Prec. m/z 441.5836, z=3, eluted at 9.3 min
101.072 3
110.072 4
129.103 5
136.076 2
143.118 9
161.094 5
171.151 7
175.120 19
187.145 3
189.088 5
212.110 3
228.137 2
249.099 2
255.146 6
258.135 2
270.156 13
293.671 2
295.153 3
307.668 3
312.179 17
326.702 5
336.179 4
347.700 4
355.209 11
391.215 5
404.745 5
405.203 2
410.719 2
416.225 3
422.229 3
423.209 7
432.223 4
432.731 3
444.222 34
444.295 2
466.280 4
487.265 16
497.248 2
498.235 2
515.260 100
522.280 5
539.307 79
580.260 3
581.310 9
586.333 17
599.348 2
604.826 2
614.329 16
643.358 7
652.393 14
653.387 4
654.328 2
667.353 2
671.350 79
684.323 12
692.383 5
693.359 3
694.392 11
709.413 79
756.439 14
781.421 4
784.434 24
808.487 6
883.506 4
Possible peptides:
* RTGEAVGIVQHR: 99%
Formula: C55H95N21O17; Error: +5.7 ppm; Matched intensity: 83%; Protein match: P-type Zn(2+) transporter (DVU_2800, Q727Q5); Order not shown by the fragments: R1-E4
Labelled peaks: 175.120 is y1 | 312.179 is y2 | 539.307 is y4 | 270.156 is y4^2 | 652.393 is y5 | 326.702 is y5^2 | 709.413 is y6 | 355.209 is y6^2 | 808.487 is y7 | 404.745 is y7^2 | 444.222 is b4 | 515.260 is b5 | 258.135 is b5^2 | 614.329 is b6 | 307.668 is b6^2 | 671.350 is b7 | 336.179 is b7^2 | 784.434 is b8 | 883.506 is b9 | 295.153 is y2-NH3 | 422.229 is y3-H2O | 423.209 is y3-NH3 | 212.110 is y3-NH3^2 | 522.280 is y4-NH3 | 692.383 is y6-NH3 | 497.248 is b5-H2O | 498.235 is b5-NH3 | 654.328 is b7-NH3 | 416.225 is a4 | 487.265 is a5 | 586.333 is a6 | 643.358 is a7 | 756.439 is a8 | 228.137 is internal VQ | 101.072 is imm(Q) | 110.072 is imm(H)

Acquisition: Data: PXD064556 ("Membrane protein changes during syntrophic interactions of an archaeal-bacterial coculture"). The study's record names Nitratidesulfovibrio vulgaris str. Hildenborough and Methanococcus maripaludis S2. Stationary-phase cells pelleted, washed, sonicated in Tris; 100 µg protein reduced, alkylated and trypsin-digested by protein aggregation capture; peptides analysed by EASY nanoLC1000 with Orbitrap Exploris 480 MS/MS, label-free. Experimental condition: material: whole cells; medium: CCMA medium, anaerobic, 37 °C; time: stationary phase. Proteolytic enzyme: trypsin. Precursors were fragmented using HCD; instrument: Orbitrap Exploris 480.